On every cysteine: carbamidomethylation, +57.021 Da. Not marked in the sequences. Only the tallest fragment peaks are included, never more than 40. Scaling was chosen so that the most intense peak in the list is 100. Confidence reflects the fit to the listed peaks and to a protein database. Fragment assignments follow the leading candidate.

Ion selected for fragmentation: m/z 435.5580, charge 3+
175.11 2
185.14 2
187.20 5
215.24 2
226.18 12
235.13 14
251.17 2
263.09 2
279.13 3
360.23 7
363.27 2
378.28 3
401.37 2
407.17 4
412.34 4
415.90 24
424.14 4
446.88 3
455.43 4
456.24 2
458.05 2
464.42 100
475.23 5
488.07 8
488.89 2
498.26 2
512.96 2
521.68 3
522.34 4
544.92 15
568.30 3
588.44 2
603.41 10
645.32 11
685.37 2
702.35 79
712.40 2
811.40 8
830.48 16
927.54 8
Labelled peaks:
175.11 → y1 +R
588.44 → y5
645.32 → y6 +G
702.35 → y7 +G
927.54 → y9 +PK
464.42 → y9²⁺
378.28 → b3 +VYD
455.43 → y9-H2O²⁺
235.13 → a2
415.90 → y8²⁺ or b8²⁺
603.41 → b5 or y11²⁺
830.48 → y8 or b8
First choice: VYDPKGGLDNAR
Probability: 0.99
Runners-up: none
Precursor mass error: +0.1 ppm
Explained intensity: 71%
Taxon: Pogona vitticeps
Measured neutral mass: 1303.652 Da

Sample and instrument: Derived from Pogona vitticeps. Digestion enzyme: trypsin. Acquisition was done on Orbitrap Fusion Lumos. Expect fragment mass errors of up to 0.5 m/z.